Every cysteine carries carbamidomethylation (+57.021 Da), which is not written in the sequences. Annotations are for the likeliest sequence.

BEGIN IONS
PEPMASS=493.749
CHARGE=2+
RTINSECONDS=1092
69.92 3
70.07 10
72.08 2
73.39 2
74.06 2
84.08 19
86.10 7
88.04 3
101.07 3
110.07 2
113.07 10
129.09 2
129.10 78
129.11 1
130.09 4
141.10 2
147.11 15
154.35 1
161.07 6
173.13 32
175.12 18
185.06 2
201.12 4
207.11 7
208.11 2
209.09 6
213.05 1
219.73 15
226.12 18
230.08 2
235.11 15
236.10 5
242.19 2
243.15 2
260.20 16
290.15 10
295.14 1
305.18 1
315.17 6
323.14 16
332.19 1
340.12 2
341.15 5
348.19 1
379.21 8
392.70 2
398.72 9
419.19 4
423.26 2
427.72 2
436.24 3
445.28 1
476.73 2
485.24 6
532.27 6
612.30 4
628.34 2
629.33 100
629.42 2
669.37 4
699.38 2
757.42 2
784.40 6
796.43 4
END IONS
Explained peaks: 175.12 -> y1+; 290.15 -> y2+; 419.19 -> y3+; 532.27 -> y4+; 629.33 -> y5+; 315.17 -> y5++; 757.42 -> y6+; 379.21 -> y6++; 436.24 -> y7++; 230.08 -> b2+; 612.30 -> y5-NH3+; 427.72 -> y7-NH3++; 213.05 -> b2-NH3+; 341.15 -> b3-NH3+; 88.04 -> a1+; 485.24 -> prec-NH3++; 70.07 -> immonium P; 84.08 -> immonium K-NH3; 86.10 -> immonium L/I; 129.11 -> immonium R
Likeliest peptide: DNKPLEDR (confidence 0.99)
Modifications: none; Formula: C40H67N13O16; Calculated mass: 985.4829 Da; Organism: Drosophila melanogaster

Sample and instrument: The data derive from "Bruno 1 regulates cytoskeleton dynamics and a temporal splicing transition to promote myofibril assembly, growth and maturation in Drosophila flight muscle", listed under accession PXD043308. organism=Drosophila melanogaster. Experimental condition: material: flight muscle. Protease: trypsin. Measured on Q Exactive HF (HCD).